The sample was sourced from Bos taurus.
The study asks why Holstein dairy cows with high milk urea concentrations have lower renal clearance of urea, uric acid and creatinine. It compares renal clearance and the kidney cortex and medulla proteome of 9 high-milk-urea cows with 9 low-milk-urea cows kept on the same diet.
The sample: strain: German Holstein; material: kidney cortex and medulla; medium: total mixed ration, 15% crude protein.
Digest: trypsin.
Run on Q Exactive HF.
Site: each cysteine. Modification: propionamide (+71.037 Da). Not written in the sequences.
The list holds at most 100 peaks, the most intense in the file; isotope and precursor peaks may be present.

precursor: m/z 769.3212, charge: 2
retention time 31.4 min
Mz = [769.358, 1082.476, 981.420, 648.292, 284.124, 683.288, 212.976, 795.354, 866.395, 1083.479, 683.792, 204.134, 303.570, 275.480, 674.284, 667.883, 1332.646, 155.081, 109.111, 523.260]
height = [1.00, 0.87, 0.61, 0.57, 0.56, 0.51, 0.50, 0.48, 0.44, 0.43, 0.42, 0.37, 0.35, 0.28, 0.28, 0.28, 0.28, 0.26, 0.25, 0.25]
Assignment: DGPGETDAFSNNEGK (0.99)
Calculated mass: 1536.6328 Da
Precursor mass error: -3.2 ppm
Share of listed intensity explained: 64%
Bond coverage: 7 of 14
From protein: glutaminase (GLS, A0A3Q1NBH6)
Protein positions: 112-126
Species: Bos taurus
Order taken from the database: D1-G2, P3-E5, S10-E13, G14-K15
Peak labels:
1082.476 → y10
981.420 → y9
648.292 → y6
284.124 → int(PGE)
683.288 → y13^2+
795.354 → y7
866.395 → y8
1083.479 → y10 iso1
683.792 → y13^2+ iso1
204.134 → y2
674.284 → y13-18^2+
155.081 → int(GP)